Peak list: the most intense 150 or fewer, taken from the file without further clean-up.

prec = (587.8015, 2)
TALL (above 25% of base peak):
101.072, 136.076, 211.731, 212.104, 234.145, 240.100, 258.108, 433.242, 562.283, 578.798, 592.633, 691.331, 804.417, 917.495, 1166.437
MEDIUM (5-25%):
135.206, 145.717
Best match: QEILEEAQSK, probability 99%
PTMs: none
Elemental formula: C49H83N13O20
Calculated monoisotopic mass: 1173.5877 Da
Precursor mass error: +0.6 ppm
Explained intensity: 66%
Bond coverage: 6 of 9
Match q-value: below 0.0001
Fragment ions:
804.417: y7
578.798: precursor-H2O++
917.495: y8
433.242: y4
234.145: y2
691.331: y6
240.100: b2-H2O
258.108: b2
562.283: y5
101.072: a1

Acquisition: Sample species: Bacillus subtilis subsp. subtilis str. 168. Experimental condition: strain: 168. Digestion enzyme: trypsin. Instrument of acquisition: Q Exactive.